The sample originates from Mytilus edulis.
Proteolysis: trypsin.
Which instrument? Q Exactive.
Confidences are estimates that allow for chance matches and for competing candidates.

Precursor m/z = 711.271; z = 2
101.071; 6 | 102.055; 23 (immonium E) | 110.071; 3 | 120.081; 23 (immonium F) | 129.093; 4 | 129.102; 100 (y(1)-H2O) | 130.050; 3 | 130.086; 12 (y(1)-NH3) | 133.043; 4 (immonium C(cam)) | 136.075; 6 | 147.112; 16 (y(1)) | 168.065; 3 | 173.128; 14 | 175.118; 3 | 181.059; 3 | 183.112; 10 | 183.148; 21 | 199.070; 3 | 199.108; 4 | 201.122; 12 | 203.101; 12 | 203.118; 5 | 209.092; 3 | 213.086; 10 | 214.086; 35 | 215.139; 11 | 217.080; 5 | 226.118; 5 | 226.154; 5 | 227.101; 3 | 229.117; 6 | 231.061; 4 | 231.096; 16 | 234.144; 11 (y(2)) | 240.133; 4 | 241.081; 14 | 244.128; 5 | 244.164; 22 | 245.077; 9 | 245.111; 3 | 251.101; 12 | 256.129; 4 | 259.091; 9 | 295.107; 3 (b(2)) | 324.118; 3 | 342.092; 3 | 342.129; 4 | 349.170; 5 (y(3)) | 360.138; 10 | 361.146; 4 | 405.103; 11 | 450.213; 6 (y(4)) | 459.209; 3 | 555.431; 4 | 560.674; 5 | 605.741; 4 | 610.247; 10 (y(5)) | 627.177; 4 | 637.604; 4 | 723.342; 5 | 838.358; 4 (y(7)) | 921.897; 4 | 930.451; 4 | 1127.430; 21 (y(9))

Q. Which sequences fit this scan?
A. {"FM(+15.99)C(+57.02)EDIC(+57.02)TDSK": "almost certain, 99%"}

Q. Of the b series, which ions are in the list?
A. b2.